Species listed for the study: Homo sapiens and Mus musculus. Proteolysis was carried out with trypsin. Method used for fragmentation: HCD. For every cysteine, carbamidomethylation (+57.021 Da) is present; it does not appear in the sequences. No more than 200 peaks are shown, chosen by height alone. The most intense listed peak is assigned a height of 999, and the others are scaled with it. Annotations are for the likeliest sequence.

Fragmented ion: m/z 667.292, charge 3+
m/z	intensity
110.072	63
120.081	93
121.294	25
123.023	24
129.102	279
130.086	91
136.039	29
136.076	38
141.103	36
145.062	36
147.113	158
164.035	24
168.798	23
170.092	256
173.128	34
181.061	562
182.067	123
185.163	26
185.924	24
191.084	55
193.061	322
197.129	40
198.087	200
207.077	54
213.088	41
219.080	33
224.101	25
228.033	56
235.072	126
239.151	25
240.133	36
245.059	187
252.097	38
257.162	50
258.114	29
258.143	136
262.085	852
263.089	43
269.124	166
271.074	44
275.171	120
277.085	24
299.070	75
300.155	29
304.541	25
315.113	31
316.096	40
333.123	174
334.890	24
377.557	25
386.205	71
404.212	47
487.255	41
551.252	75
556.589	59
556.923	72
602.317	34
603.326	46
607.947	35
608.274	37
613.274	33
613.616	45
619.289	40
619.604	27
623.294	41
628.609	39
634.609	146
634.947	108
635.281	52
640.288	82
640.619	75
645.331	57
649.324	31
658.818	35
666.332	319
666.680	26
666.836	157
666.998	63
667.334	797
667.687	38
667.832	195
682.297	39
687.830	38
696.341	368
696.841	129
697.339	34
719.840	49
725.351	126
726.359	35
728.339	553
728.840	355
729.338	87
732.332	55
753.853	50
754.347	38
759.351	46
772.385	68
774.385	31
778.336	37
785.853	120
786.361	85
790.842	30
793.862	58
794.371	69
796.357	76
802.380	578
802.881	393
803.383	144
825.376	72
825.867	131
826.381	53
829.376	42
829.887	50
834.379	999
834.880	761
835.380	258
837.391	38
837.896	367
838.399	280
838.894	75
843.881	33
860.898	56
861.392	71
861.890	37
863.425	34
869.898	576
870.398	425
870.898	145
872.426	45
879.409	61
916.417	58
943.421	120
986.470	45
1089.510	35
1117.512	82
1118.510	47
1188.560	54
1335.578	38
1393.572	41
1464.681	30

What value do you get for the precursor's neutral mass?
1998.854 Da, where the mass equals 3 times (m/z − 1.00728).

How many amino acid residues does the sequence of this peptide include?
16 amino acid residues.

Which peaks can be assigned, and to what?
{"147.113": "y1+ +K", "275.171": "y2+ +Q", "404.212": "y3+ +E", "551.252": "y4+ +M[Oxidation]", "728.339": "y11++", "785.853": "y12++ +D", "834.379": "y13++ +P", "556.589": "y13+++", "869.898": "y14++ +A", "943.421": "y15++ +M[Oxidation]", "262.085": "b2+ +NM[Oxidation]", "333.123": "b3+ +A", "129.102": "y1-H2O+", "130.086": "y1-NH3+", "257.162": "y2-H2O+", "258.143": "y2-NH3+", "386.205": "y3-H2O+", "487.255": "y4-CH4SO+", "732.332": "y6-CH4SO+", "696.341": "y11-CH4SO++", "753.853": "y12-CH4SO++", "802.380": "y13-CH4SO++", "825.376": "y13-H2O++", "825.867": "y13-NH3++", "837.896": "y14-CH4SO++", "860.898": "y14-H2O++", "861.392": "y14-NH3++", "198.087": "b2-CH4SO+", "245.059": "b2-NH3+", "269.124": "b3-CH4SO+", "315.113": "b3-H2O+", "316.096": "b3-NH3+", "191.084": "int M[Oxidation]A-CO", "213.088": "int PD", "219.080": "int M[Oxidation]A", "277.085": "int M[Oxidation]E", "120.081": "F immonium", "263.089": "b2+ M+1", "556.923": "y13+++ M+1", "696.841": "y11-CH4SO++ M+1", "697.339": "y11-CH4SO++ M+2", "728.840": "y11++ M+1", "729.338": "y11++ M+2", "786.361": "y12++ M+1", "802.881": "y13-CH4SO++ M+1", "803.383": "y13-CH4SO++ M+2", "834.880": "y13++ M+1", "835.380": "y13++ M+2", "838.399": "y14-CH4SO++ M+1", "838.894": "y14-CH4SO++ M+2", "861.890": "y14-NH3++ M+1", "870.398": "y14++ M+1", "870.898": "y14++ M+2"}

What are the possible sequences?
NM[Oxidation]APDLRQDFNMM[Oxidation]EQK - 90% / NM[Oxidation]APDLRQDFNM[Oxidation]MEQK - 10%
These differ only in where the modification sits.